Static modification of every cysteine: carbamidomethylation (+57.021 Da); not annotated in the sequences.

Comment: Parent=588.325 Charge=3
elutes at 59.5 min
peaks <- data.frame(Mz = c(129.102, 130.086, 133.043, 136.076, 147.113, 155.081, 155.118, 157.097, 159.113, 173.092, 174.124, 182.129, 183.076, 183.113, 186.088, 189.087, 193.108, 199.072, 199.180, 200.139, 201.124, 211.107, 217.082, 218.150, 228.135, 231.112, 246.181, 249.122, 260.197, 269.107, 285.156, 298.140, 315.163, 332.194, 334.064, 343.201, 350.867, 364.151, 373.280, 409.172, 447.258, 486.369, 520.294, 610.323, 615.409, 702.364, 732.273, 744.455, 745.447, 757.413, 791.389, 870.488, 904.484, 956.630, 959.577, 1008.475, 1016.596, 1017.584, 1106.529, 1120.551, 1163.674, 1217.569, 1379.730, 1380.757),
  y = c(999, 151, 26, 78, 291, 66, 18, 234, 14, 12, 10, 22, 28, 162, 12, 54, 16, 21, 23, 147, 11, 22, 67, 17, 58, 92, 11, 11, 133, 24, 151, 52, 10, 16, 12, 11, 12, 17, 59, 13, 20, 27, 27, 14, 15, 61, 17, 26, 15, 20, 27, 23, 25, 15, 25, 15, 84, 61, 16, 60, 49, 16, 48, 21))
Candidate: GVQVSEFGSKEEILIK (confident)
PTMs: none
Chemical formula: C79H131N19O26
Theoretical neutral mass: 1761.9513 Da
Share of listed intensity explained: 68%
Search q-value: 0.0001
Protein: Protein translocase subunit SecF (secF, O26073)
Protein positions: 76-91
Order not shown by the fragments: G1-V2, S5-E6, S9-K10
Ion assignments:
129.102,a2
130.086,y1-NH3
147.113,y1
157.097,b2
189.087,int. SE-CO
199.072,int. SE-H2O
200.139,int. VQ-CO
217.082,int. SE
228.135,int. VQ
260.197,y2
285.156,b3
364.151,int. SEF
373.280,y3
486.369,y4
615.409,y5
744.455,y6
959.577,y8
1016.596,y9
1163.674,y10
1379.730,y12

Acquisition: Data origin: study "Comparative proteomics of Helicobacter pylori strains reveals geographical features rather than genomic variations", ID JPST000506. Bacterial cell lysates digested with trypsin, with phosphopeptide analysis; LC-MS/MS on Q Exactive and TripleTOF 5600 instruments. Experimental condition: organism: Helicobacter pylori. The peptides result from digestion with trypsin.